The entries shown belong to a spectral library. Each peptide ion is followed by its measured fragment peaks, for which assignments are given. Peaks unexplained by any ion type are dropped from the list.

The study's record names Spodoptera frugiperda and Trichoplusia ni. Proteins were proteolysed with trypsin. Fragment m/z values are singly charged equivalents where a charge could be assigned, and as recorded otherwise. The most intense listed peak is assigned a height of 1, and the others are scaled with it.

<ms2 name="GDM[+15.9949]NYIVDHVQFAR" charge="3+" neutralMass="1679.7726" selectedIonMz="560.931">
<mass>110.072 120.081 136.076 145.061 158.092 173.056 175.119 209.140 225.098 237.135 246.156 249.160 250.119 253.093 256.092 262.086 263.069 277.155 278.114 320.091 352.162 391.198 393.225 425.149 504.260 521.284 620.352 757.410 854.426 872.437 953.495 971.505 1084.590 1247.655</mass>
<RelativeIntensity>0.544 0.154 0.391 0.078 0.066 0.087 0.298 0.068 0.063 0.068 0.075 0.193 0.294 0.182 0.096 0.134 0.088 0.094 0.181 0.130 0.186 0.105 0.203 0.080 0.080 0.694 0.568 1.000 0.122 0.816 0.155 0.885 0.492 0.135</RelativeIntensity>
<assignment>"immonium H" "immonium F" "immonium Y" "a2+" "y1-NH3+" "b2+" "y1+" "int(HV-CO)" "int(DH-CO)" "int(HV)" "y2+" "int(YI-CO)" "int(NY-CO)" "int(DH)" "b3-CH4SO+" "int(M[+15.9949]N)" "int(DM[+15.9949])" "int(YI)" "int(NY)" "b3+" "int(VDH)" "int(NYI)" "y3+" "int(M[+15.9949]NY)" "y4-NH3+" "y4+" "y5+" "y6+" "y7-H2O+" "y7+" "y8-H2O+" "y8+" "y9+" "y10+"</assignment>
</ms2>
Estimated confidence: confident

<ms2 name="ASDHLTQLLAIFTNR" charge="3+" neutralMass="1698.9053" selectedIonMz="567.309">
<mass>110.072 112.087 120.081 157.134 158.092 175.119 185.129 199.181 216.098 227.175 230.113 233.165 249.122 251.151 261.160 272.136 289.161 373.183 383.165 390.210 411.162 496.253 519.270 520.252 524.247 537.278 607.284 625.294 650.362 704.375 721.399 725.358 735.340 753.352 834.484 838.441 848.420 866.437 979.518 1050.558</mass>
<RelativeIntensity>0.101 0.037 0.383 0.195 0.069 0.251 0.101 0.059 0.033 0.031 0.039 0.071 0.036 0.032 0.035 0.138 0.066 0.101 0.065 0.311 0.103 0.090 0.052 0.088 0.225 0.907 0.140 0.128 0.587 0.036 1.000 0.034 0.337 0.679 0.190 0.199 0.102 0.636 0.110 0.097</RelativeIntensity>
<assignment>"immonium H" "immonium R-NH3" "immonium F" "int(LA-CO)" "y1-NH3+" "y1+" "int(LA)" "int(LL-CO)" "int(TN)" "int(LL)" "int(TQ)" "int(IF-CO)" "int(FT)" "int(HL)" "int(IF)" "y2-NH3+" "y2+" "y3-NH3+" "a4+" "y3+" "b4+" "a5+" "y4-H2O+" "y4-NH3+" "b5+" "y4+" "b6-H2O+" "b6+" "y5+" "y6-NH3+" "y6+" "a7+" "b7-H2O+" "b7+" "y7+" "a8+" "b8-H2O+" "b8+" "b9+" "b10+"</assignment>
</ms2>
Estimated confidence: confident